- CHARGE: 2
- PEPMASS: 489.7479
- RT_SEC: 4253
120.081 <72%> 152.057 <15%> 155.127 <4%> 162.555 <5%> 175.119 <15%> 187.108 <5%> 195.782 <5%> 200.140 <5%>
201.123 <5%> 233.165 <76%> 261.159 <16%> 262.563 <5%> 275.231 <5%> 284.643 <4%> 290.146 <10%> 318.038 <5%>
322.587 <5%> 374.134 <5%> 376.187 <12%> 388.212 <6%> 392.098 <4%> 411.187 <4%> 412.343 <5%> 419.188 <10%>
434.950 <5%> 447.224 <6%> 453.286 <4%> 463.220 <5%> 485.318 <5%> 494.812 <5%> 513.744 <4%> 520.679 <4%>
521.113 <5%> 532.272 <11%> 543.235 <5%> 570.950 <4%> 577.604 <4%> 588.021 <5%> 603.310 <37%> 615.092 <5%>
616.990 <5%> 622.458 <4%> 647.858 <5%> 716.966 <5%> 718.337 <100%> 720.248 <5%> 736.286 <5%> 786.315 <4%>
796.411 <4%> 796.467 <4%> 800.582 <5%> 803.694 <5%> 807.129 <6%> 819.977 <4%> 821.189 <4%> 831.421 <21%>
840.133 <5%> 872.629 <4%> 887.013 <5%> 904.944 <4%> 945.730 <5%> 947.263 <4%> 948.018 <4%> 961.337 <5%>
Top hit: FLDALEDR, 99%
Formula: C43H67N11O15
Calculated mass: 977.4818 Da
Mass error: -0.6 ppm
Share of listed intensity explained: 60%
Backbone bonds with an ion: 7 of 7
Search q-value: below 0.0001
Source protein: Chalcone-flavonone isomerase family protein (CHLRE_01g007600v5, A0A2K3E5A4)
Position in protein: 162-169
Organism: Chlamydomonas reinhardtii
Precursor neutral mass: 977.481 Da
Ion assignments: y6 718.337, a2 233.165, imm. F 120.081, y5 603.310, y7 831.421, b2 261.159, y1 175.119, b3 376.187, y4 532.272, y2 290.146, y3 419.188, b4 447.224

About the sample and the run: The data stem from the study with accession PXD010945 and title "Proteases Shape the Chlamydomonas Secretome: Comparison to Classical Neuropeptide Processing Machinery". Origin (species): Chlamydomonas reinhardtii. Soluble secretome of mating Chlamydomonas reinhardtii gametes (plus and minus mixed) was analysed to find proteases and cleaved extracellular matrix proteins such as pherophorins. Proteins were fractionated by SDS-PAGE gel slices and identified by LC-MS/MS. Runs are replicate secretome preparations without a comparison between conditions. enzyme=trypsin. Tandem mass spectra were obtained on Orbitrap Fusion.